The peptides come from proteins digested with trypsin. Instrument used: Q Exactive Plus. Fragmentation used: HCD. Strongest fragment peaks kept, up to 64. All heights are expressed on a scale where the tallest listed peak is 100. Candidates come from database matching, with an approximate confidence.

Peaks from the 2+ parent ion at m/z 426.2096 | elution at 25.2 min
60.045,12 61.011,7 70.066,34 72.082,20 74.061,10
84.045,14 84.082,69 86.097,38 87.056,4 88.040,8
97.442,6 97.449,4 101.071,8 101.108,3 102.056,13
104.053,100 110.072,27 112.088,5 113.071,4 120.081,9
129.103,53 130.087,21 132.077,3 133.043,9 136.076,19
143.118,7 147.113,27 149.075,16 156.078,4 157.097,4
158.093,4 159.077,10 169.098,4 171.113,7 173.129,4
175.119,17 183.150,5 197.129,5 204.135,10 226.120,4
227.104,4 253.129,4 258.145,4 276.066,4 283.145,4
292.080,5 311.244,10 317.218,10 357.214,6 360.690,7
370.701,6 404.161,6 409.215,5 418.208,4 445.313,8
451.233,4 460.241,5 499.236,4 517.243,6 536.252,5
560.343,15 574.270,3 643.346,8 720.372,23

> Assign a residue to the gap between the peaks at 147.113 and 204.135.
gap=57.022; residue=glycine (G); residue mass=57.021

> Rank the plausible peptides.
MC[Carbamidomethyl]DKLGK
Estimated probability: 99%

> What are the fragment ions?
104.053 immonium M
84.082 immonium K-NH3
129.103 y1-H2O+
86.097 immonium L/I
147.113 y1+
720.372 y6+
130.087 y1-NH3+
560.343 y5+
204.135 y2+
317.218 y3+
133.043 immonium C(cam)
445.313 y4+
88.040 immonium D
360.690 y6++
517.243 internal C[Carbamidomethyl]DKL
404.161 internal C[Carbamidomethyl]DK
357.214 internal DKL
292.080 b2+
101.108 immonium K

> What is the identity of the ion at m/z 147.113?
m/z 147.113 is y1+: the last residue (K), charge 1+.